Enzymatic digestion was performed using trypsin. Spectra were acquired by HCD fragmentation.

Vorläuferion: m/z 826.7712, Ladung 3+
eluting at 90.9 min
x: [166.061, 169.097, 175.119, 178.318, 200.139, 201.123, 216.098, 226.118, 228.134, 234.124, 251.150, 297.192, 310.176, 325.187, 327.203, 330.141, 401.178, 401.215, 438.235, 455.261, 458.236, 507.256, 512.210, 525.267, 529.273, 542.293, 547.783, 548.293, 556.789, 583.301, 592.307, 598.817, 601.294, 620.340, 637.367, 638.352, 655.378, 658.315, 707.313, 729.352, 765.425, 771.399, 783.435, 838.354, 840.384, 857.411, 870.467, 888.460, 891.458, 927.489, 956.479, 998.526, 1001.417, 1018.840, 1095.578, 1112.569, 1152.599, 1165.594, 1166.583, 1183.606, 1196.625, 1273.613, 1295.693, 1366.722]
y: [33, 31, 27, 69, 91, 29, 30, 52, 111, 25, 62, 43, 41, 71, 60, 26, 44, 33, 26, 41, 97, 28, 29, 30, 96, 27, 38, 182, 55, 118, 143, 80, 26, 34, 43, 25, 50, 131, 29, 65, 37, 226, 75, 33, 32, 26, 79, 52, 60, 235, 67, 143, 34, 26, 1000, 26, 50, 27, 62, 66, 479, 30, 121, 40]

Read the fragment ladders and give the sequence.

The precursor ion at m/z 826.7712 carries charge 3+, so its neutral mass is 2477.292 Da.

y ions read from the C-terminal end; the starting point is water plus a proton (19.018):
y1 175.119: +156.101 = R
y3 401.215: +226.096 = a mass that would fit E + P
y4 458.236: +57.021 = G
y5 529.273: +71.037 = A
y6 658.315: +129.042 = E
y7 771.399: +113.084 = L/I
y ion 927.489: +156.090 = a mass that would fit R, or G + V
y ion 1095.578: +168.089 = a mass that would fit A + P
y ion 1196.625: +101.047 = T
y ion 1295.693: +99.068 = V
y ion 1366.722: +71.029 = A
The gap from the last y ion to the whole peptide (MH+) is 1111.58, which corresponds to a gap of unknown composition

Beginning at a proton (1.007), read the b ions from the N-terminus:
b2 228.134: +227.127 = a mass that would fit A + R, or L/I + N, or Q + V
b3 327.203: +99.069 = V
b4 455.261: +128.058 = Q
b5 542.293: +87.032 = S
b6 655.378: +113.085 = L/I
b7 783.435: +128.057 = Q
b8 870.467: +87.032 = S
b9 998.526: +128.059 = Q
b10 1112.569: +114.043 = N
b11 1183.606: +71.037 = A

Sequence with mass gaps: <gap 227.127>VQSLQSQNAVT<gap 168.089><gap 156.090>LEAG<gap 226.096>R. Leu and Ile weigh the same, so both are written L.

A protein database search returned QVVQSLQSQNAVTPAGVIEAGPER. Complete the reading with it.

227.127 = QV (calculated 227.127)
168.089 = PA (calculated 168.090)
156.090 = GV (calculated 156.090)
226.096 = PE (calculated 226.095)
Peptide mass: 2477.287 Da (calculated).

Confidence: near certain, 99%
Fragment ions:
ion	m/z
int PA	169.097
y1	175.119
a2	200.139
int SL	201.123
int QS	216.098
int PAG	226.118
b2	228.134
b3-NH3	310.176
int PAGV	325.187
b3	327.203
int SQN	330.141
int SQNA	401.178
y3	401.215
b4-NH3	438.235
b4	455.261
y4	458.236
b5-NH3	525.267
y5	529.273
b5	542.293
y11++	548.293
y12++	598.817
b6-H2O	637.367
b6-NH3	638.352
b6	655.378
y6	658.315
b7-H2O	765.425
y7	771.399
b7	783.435
b8	870.467
y9	927.489
b9	998.526
y11	1095.578
b10	1112.569
b11-H2O	1165.594
b11-NH3	1166.583
b11	1183.606
y12	1196.625
y13	1295.693
y14	1366.722